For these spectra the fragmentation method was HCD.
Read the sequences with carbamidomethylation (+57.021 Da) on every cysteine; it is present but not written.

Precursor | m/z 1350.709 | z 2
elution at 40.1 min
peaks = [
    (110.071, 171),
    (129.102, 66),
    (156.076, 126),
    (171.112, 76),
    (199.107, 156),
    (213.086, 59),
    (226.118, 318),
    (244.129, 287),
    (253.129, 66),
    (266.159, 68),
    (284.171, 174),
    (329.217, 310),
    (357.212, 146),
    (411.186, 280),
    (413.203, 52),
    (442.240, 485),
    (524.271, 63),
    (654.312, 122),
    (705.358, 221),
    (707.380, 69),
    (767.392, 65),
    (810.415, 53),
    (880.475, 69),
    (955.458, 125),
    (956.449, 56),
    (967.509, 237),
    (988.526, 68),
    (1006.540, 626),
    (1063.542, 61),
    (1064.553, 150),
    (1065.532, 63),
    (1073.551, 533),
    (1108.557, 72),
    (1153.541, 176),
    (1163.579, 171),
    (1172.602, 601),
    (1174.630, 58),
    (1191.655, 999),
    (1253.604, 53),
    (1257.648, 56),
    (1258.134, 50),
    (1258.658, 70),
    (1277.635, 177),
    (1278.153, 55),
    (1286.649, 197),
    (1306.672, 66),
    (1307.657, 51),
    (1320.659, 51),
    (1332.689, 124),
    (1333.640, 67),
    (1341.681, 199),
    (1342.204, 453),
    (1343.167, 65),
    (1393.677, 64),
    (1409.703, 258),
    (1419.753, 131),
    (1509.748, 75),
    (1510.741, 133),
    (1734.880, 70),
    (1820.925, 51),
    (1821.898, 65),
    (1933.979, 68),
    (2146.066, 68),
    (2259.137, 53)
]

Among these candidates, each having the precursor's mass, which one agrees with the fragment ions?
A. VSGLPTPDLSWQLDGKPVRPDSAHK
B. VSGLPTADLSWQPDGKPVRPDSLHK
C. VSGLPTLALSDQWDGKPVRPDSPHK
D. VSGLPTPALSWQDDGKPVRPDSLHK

The peptide is VSGLPTPDLSWQLDGKPVRPDSAHK (A). Match counts for b and y ions: 21 for A, 9 for B, 9 for C and 8 for D.

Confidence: 0.99
Fragment ions: 110.071 Imm-H | 129.102 y1-H2O | 171.112 GL internal | 199.107 PT internal | 213.086 PD internal | 226.118 b3-H2O | 244.129 b3 | 266.159 y2-H2O | 284.171 y2 | 329.217 a4 | 357.212 b4 | 411.186 PTPD internal | 413.203 PDLS internal | 442.240 y4 | 524.271 PTPDL internal | 654.312 y6 | 767.392 b8 | 810.415 y7 | 880.475 b9 | 967.509 b10 | 988.526 y9-H2O | 1006.540 y9 | 1064.553 y19-H2O²⁺ | 1073.551 y19²⁺ | 1163.579 y21-H2O²⁺ | 1172.602 y21²⁺ | 1174.630 y11-NH3 | 1191.655 y11 | 1257.648 y23²⁺ | 1277.635 b24²⁺ | 1306.672 y12 | 1341.681 p-H2O²⁺ | 1342.204 p-NH3²⁺ | 1419.753 y13 | 1509.748 b14 | 1510.741 b14 iso1 | 1820.925 y16 | 2146.066 y19 | 2259.137 b21